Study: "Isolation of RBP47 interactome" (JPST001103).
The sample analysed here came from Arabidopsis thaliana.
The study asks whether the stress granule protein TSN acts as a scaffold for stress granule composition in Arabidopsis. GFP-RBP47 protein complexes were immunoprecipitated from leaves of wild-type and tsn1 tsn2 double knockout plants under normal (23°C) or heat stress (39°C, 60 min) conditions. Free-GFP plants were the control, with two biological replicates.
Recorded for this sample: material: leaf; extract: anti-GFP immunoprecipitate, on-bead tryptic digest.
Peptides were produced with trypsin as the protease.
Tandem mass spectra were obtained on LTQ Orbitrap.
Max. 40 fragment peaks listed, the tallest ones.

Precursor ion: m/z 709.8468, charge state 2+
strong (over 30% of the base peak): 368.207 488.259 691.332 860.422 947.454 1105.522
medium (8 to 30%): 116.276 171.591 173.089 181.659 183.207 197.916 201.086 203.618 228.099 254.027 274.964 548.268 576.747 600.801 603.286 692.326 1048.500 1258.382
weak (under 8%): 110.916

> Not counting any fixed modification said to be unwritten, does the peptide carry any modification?
Negative.

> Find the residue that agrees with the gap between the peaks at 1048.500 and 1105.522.
The interval measures 57.022 and matches glycine (G), residue mass 57.021.

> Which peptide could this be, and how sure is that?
{"AELGTSGSLDGQQR": "high, 99%"}

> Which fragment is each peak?
173.089: a2, 201.086: b2, 488.259: y4, 600.801: y12-H2O²⁺, 603.286: y5, 860.422: y8, 947.454: y9, 1048.500: y10, 1105.522: y11

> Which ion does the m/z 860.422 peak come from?
At m/z 860.422 the ion is y8, which denotes the last 8 residues (GSLDGQQR), charge 1+.

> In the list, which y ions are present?
y4, y5, y8, y9, y10 and y11.

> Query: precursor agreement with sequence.
The mass error is -0.5 ppm, as the calculated m/z is 709.8471.

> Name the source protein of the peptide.
Eukaryotic translation initiation factor 2 subunit beta (EIF2B, Q41969), residues 183 to 196 (not unique: other genes encoding it, 1).